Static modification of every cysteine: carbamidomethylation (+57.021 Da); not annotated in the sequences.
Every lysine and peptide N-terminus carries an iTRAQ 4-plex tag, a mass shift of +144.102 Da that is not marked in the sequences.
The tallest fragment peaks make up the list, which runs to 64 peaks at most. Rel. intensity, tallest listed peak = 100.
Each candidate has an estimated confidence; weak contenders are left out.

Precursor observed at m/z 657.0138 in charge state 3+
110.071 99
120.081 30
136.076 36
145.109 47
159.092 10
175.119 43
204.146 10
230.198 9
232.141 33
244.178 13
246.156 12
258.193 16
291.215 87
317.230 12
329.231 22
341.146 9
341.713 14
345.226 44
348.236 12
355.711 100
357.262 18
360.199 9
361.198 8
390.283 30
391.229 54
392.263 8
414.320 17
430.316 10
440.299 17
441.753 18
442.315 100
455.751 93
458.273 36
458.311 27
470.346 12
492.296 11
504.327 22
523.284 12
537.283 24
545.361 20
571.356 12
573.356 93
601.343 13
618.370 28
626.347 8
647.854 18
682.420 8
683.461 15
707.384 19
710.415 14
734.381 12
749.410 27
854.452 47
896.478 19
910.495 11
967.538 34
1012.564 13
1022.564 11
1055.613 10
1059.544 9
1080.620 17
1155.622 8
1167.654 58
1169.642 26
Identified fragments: 291.22 is y1+; 390.28 is y2+; 504.33 is y3+; 618.37 is y4+; 749.41 is y5+; 896.48 is y6+; 1059.54 is y7+; 258.19 is b1+; 329.23 is b2+; 442.32 is b3+; 573.36 is b4+; 710.42 is b5+; 355.71 is b5++; 391.23 is b6++; 910.50 is b7+; 455.75 is b7++; 537.28 is b8++; 601.34 is y4-NH3+; 230.20 is a1+; 414.32 is a3+; 545.36 is a4+; 682.42 is a5+; 110.07 is imm. H; 120.08 is imm. F; 136.08 is imm. Y; 145.11 is cleaved tag
Peptide call: LALMHAEYFMNNVK, firm, 99%
PTMs: only the fixed ones | Chemical formula: C84[13C]6H141N21[15N]2O22S2 | Precursor error: -0.5 ppm | Backbone bonds with an ion: 13 of 13 | Species: Mus musculus | Measured neutral mass: 1968.020 Da

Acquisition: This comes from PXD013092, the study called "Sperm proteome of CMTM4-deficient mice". The biological material was derived from Mus musculus. Experimental condition: material: sperm; itraq mix: Cmtm4 knockout and wild type. The protease here was trypsin. Note that the instrument was Q Exactive.